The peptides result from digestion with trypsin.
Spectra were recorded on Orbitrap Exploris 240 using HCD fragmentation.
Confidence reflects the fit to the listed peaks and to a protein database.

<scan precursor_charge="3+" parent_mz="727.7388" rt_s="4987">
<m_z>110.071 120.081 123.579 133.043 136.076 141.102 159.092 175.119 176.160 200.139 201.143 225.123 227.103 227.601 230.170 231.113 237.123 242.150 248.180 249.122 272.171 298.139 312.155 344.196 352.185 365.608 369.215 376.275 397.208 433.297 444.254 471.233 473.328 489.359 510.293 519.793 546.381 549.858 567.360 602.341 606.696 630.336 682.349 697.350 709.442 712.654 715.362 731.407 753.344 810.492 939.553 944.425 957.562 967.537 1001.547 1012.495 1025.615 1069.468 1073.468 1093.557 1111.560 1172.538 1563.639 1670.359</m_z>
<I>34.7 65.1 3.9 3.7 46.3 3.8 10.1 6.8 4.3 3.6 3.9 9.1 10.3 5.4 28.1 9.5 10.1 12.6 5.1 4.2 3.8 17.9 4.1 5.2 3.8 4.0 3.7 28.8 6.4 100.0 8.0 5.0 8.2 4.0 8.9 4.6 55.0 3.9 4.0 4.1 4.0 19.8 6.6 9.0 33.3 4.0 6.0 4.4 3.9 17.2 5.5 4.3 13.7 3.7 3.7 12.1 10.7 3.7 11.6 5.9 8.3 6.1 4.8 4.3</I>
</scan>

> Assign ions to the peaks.
mz,ion
376.28,y1 +K[+229.1629]
433.30,y2 +G
546.38,y3 +L
709.44,y4 +Y
810.49,y5 +T
957.56,y6 +F
242.15,b2 +LQ
715.36,b7
1012.50,b10 +PEA
1111.56,b11 +V
939.55,y6-18
225.12,b2-17
312.16,b3-17
697.35,b7-18
1093.56,b11-18
227.10,internal PE
231.11,internal FT-18
249.12,internal FT
298.14,internal PEA
397.21,internal PEAV
510.29,internal PEAVL
120.08,F immonium
136.08,Y immonium
230.17,whole tag

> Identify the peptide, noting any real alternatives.
LQSGELSPEAVLFTYLGK[+229.1629] (prob. 99%)

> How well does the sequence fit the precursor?
Theory gives m/z 727.7383; the error is then +0.6 ppm.

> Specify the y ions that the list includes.
y1, y2, y3, y4, y5 and y6.